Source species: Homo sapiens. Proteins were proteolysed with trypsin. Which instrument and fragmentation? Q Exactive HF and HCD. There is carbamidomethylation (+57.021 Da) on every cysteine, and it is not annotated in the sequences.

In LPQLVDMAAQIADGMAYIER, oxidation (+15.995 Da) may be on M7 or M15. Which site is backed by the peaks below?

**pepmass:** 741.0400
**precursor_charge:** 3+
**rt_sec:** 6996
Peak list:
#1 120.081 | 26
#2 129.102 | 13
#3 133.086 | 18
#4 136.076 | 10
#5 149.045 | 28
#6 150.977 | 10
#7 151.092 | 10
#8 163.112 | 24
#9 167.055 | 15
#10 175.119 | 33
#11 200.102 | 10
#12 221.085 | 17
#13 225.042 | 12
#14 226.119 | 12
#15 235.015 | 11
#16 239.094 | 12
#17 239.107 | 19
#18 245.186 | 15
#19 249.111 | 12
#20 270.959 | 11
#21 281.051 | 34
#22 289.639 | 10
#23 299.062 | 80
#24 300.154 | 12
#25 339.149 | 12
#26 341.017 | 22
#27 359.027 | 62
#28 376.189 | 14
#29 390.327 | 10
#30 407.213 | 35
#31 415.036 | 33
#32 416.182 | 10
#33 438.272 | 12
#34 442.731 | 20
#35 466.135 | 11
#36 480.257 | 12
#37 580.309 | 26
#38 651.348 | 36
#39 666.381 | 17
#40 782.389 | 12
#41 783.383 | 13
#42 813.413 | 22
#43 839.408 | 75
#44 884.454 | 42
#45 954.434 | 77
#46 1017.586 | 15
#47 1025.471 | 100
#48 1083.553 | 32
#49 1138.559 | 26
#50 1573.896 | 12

The peptide is LPQLVDM(+15.99)AAQIADGMAYIER; the site is M7. The observation of y(7) at 839.408, y(8) at 954.434 and y(9) at 1025.471 is consistent with M7 and inconsistent with M15.

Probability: 0.98
Fragment matches:
1025.471 y(9)
954.434 y(8)
839.408 y(7)
884.454 b(8)
651.348 y(5)
175.119 y(1)
1083.553 b(10)
1138.559 y(10)
580.309 y(4)
813.413 b(7)
666.381 b(6)
438.272 internal-PQLV
300.154 internal-IAD
782.389 y(6)
226.119 internal-PQ
200.102 internal-AQ
136.076 imm. Y